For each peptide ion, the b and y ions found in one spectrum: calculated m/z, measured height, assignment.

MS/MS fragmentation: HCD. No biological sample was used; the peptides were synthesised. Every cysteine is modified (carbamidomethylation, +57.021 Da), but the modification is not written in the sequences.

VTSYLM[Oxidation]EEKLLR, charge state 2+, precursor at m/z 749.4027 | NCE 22
649.345; 100 [y10^2+]
699.869; 52 [y11^2+]
934.503; 30 [y7]
175.119; 25 [y1]
605.829; 25 [y9^2+]
1047.587; 22 [y8]
787.467; 18 [y6]
529.382; 17 [y4]
1297.682; 17 [y10]
201.123; 15 [b2]
401.287; 15 [y3]
1210.602; 13 [b10]
658.425; 13 [y5]
1323.687; 13 [b11]
288.203; 11 [y2]
524.297; 11 [y8^2+]
969.423; 10 [b8]
564.303; 7 [b5]
451.219; 6 [b4]
840.381; 5 [b7]
711.338; 5 [b6]
1097.518; 5 [b9]
662.347; 3 [b11^2+]
288.155; 2 [b3]

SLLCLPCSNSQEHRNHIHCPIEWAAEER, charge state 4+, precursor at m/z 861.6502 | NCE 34
953.093; 100 [y23^3+]
1100.537; 87 [y9]
201.123; 86 [b2]
175.119; 45 [y1]
890.400; 38 [y7]
761.358; 35 [y6]
304.162; 32 [y2]
1260.568; 27 [y10]
1260.571; 27 [b11]
1397.627; 26 [y11]
314.207; 25 [b3]
1429.136; 19 [y23^2+]
867.398; 18 [y21^3+]
474.238; 18 [b4]
575.278; 16 [y5]
920.742; 16 [y22^3+]
1027.990; 16 [y16^2+]
1044.131; 14 [y25^3+]
800.373; 14 [y19^3+]
1119.521; 13 [y27^3+]
699.317; 9 [y11^2+]

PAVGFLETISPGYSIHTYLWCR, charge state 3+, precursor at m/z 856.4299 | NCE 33
169.097; 100 [b2]
776.872; 38 [y12^2+]
268.166; 37 [b3]
1035.483; 34 [y7]
1552.737; 34 [y12]
898.424; 31 [y6]
820.388; 27 [y13^2+]
175.119; 25 [y1]
325.187; 25 [b4]
797.376; 23 [y5]
1639.769; 20 [y13]
472.255; 18 [b5]
1235.599; 17 [y9]
1235.615; 17 [y21^2+]
521.229; 14 [y3]
634.313; 14 [y4]
518.245; 13 [y7^2+]
585.340; 9 [b6]
1455.684; 8 [y11]
927.454; 8 [y15^2+]
714.382; 8 [b7]
335.150; 8 [y2]
1148.567; 7 [y8]
618.303; 7 [y9^2+]
728.346; 6 [y11^2+]
815.430; 6 [b8]
1398.662; 4 [y10]
1048.517; 4 [y17^2+]
1150.562; 4 [y19^2+]
991.975; 4 [y16^2+]
699.835; 3 [y10^2+]
1015.546; 3 [b10]
574.787; 2 [y8^2+]

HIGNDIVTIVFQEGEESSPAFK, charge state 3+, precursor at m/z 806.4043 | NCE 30
462.271; 100 [y4]
951.442; 93 [y9]
963.526; 79 [b9]
1062.594; 71 [b10]
1080.484; 55 [y10]
850.442; 51 [b8]
749.394; 50 [b7]
650.326; 47 [b6]
425.725; 40 [b8^2+]
549.303; 39 [y5]
765.378; 38 [y7]
636.335; 36 [y6]
1355.611; 35 [y12]
375.201; 28 [b7^2+]
294.181; 26 [y2]
1208.543; 23 [y11]
537.242; 21 [b5]
894.420; 18 [y8]
147.113; 18 [y1]
1209.663; 18 [b11]
1454.680; 16 [y13]
251.150; 14 [b2]
531.801; 13 [b10^2+]
482.267; 9 [b9^2+]
183.113; 7 [y3^2+]

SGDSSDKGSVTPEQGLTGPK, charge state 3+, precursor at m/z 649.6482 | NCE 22
463.751; 100 [y9^2+]
926.494; 51 [y9]
1021.443; 29 [b11]
511.225; 28 [b11^2+]
514.275; 20 [y10^2+]
920.396; 19 [b10]
700.399; 10 [y7]
572.340; 8 [y6]
901.942; 6 [y18^2+]
821.327; 5 [b9]
844.429; 5 [y17^2+]
829.441; 5 [y8]
460.701; 4 [b10^2+]
260.088; 4 [b3]
1027.542; 4 [y10]
800.912; 3 [y16^2+]
624.273; 3 [b13^2+]
145.061; 3 [b2]
347.120; 2 [b4]
301.187; 2 [y3]
559.752; 2 [b12^2+]
402.235; 2 [y4]
411.167; 1 [b9^2+]
688.302; 1 [b14^2+]
549.179; 1 [b6]
930.453; 1 [y19^2+]
350.703; 1 [y7^2+]
677.274; 1 [b7]
757.396; 1 [y15^2+]
716.813; 1 [b15^2+]
244.166; 1 [y2]
434.152; 1 [b5]
147.113; 1 [y1]

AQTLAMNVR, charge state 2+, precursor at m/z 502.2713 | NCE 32
804.440; 100 [y7]
590.308; 75 [y5]
200.103; 57 [b2]
703.392; 46 [y6]
519.271; 31 [y4]
301.151; 17 [b3]
175.119; 14 [y1]
388.230; 10 [y3]
274.187; 4 [y2]
352.200; 3 [y6^2+]
414.235; 1 [b4]
260.139; 1 [y4^2+]
402.723; 1 [y7^2+]
932.498; 1 [y8]
295.658; 1 [y5^2+]
466.753; 1 [y8^2+]

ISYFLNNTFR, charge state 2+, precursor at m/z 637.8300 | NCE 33
764.405; 100 [y6]
911.473; 95 [y7]
651.321; 73 [y5]
1161.569; 73 [y9]
1074.537; 61 [y8]
201.123; 27 [b2]
537.278; 18 [y4]
175.119; 14 [y1]
423.235; 11 [y3]
322.187; 9 [y2]
364.187; 7 [b3]
511.255; 5 [b4]
456.240; 3 [y7^2+]
537.772; 2 [y8^2+]
382.706; 1 [y6^2+]

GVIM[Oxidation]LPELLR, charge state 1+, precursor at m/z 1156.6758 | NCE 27
401.287; 100 [y3]
175.119; 91 [y1]
982.564; 48 [b9]
417.217; 44 [b4]
869.480; 36 [b8]
627.382; 36 [y5]
740.466; 36 [y6]